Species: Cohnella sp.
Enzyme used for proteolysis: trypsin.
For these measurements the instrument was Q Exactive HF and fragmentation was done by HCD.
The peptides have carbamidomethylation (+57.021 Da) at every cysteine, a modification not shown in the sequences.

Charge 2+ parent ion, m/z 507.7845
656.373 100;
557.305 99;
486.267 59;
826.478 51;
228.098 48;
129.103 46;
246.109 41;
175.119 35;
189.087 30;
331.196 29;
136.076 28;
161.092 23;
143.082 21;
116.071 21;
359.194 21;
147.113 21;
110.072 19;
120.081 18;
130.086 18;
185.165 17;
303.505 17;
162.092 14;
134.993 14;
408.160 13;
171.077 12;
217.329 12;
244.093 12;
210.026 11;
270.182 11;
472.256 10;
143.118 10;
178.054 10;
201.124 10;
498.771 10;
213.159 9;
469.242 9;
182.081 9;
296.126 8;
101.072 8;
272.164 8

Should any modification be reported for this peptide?
Nope.

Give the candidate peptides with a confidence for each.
{"STGLVAPVDR": 0.99}

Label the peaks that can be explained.
161.092 [a2], 171.077 [b2-H2O], 175.119 [y1], 185.165 [internal LV-CO], 189.087 [b2], 213.159 [internal LV], 228.098 [b3-H2O], 246.109 [b3], 270.182 [internal GLV], 331.196 [a4], 359.194 [b4], 469.242 [y4-NH3], 486.267 [y4], 557.305 [y5], 656.373 [y6], 826.478 [y8]